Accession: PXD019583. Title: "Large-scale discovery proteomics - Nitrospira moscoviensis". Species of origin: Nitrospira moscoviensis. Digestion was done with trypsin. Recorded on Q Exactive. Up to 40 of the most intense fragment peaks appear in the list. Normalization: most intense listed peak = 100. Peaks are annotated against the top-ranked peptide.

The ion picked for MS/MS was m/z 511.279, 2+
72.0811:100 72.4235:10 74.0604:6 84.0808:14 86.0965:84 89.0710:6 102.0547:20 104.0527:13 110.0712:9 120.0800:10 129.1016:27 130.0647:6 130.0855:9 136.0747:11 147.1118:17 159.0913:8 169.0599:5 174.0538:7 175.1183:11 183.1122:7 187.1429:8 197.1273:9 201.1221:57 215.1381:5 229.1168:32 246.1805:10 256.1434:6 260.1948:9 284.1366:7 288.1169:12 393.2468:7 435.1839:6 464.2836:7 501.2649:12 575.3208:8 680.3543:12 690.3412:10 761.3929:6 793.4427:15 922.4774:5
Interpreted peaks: y(1) at 147.11 | y(2) at 246.18 | y(3) at 393.25 | y(4) at 464.28 | y(6) at 680.35 | y(7) at 793.44 | y(8) at 922.48 | b(2) at 229.12 | y(1)-H2O at 129.10 | y(1)-NH3 at 130.09 | y(5)-H2O at 575.32 | a(2) at 201.12 | int(SEA) at 288.12 | int(SEAF) at 435.18 | immonium V at 72.08 | immonium K-NH3 at 84.08 | immonium L/I at 86.10 | immonium E at 102.05 | immonium F at 120.08
Suggested sequence: VELSEAFVK (confidence 99%)
PTMs: none | Explained intensity: 73% | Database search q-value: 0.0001 | From protein: Nitrate ABC transporter, integral membrane subunit (Modular protein) (nrtB, A0A0K2G9T2) | Location: 114-122 | Measured neutral mass: 1020.543 Da